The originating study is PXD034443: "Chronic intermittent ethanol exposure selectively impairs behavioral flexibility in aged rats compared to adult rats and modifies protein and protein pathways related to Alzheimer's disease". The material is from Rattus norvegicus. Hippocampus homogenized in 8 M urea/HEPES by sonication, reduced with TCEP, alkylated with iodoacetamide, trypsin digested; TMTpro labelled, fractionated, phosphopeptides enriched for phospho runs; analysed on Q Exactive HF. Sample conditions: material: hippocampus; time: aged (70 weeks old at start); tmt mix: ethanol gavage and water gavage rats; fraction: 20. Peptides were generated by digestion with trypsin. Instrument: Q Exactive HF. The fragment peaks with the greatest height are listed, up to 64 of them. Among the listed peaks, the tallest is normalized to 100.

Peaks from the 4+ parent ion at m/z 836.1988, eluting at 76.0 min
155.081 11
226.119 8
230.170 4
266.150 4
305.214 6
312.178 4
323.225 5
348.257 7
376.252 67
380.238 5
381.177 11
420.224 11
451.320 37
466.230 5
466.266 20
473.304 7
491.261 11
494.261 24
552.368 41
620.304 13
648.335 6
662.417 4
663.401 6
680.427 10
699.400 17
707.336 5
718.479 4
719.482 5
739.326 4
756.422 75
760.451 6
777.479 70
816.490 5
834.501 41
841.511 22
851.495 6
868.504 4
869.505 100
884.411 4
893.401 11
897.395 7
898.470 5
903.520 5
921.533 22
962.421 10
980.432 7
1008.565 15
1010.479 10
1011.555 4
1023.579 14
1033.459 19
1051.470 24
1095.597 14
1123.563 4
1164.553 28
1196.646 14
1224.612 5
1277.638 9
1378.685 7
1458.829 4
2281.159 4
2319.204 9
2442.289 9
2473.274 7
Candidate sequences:
  [+304.2071]-APPEGLPGPPAAESGESALLTSSSGPQTK[+304.2071]: 0.99
Formula: C133[13C]14H239N33[15N]4O50
Mass error: +0.4 ppm
Intensity explained: 74%
Backbone bonds with an ion: 15 of 28
Protein's organism: Rattus norvegicus
Annotation:
155.081,PG internal
226.119,PQ internal
266.150,PPA internal
305.214,cleaved tag
348.257,a1
376.252,b1
380.238,y4-18^2
381.177,PPEG internal
420.224,PGPPA internal
451.320,y1
466.230,PPAAE internal
473.304,b2
491.261,PGPPAA internal
494.261,PPEGL internal
552.368,y2
662.417,y3-18
663.401,y3-17
680.427,y3
699.400,b4
756.422,b5
760.451,y4-17
777.479,y4
816.490,y5-18
834.501,y5
841.511,a6
851.495,b6-18
869.505,b6
903.520,y6-18
921.533,y6
1008.565,y7
1023.579,b8
1095.597,y8
1196.646,y9
2319.204,y21
2473.274,y23